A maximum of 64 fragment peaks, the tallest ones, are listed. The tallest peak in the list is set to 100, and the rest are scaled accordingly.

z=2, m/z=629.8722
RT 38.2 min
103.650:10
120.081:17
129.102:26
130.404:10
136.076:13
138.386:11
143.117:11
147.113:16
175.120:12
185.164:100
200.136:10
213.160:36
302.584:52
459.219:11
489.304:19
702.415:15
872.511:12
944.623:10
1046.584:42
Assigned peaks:
| m/z | ion |
|---|---|
| 147.113 | y1+ |
| 489.304 | y4+ |
| 702.415 | y6+ |
| 1046.584 | y10+ |
| 213.160 | b2+ |
| 129.102 | y1-H2O+ |
| 185.164 | a2+ |
Putative peptide: LVSSAVNVTLQK
Confidence: 0.90
Modifications: none | Chemical formula: C55H99N15O18 | Explained intensity: 59% | Backbone bonds with an ion: 4 of 11 | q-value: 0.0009 | Protein: SWIRM domain-containing protein (ASPBRDRAFT_54213, A0A1L9UKW2) | Species: Aspergillus brasiliensis | Observed mass: 1257.730 Da | Order not shown by the fragments: L1-V2, S3-V6, N7-V8, T9-Q11

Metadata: The biological material was derived from Aspergillus brasiliensis CBS 101740. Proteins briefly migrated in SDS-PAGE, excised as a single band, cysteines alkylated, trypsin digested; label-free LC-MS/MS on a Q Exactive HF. Experimental condition: strain: CBS 101740; material: conidia; treatment: untreated control; dose: 0 J/cm2. The peptides come from proteins digested with trypsin. The spectra were recorded on Q Exactive HF.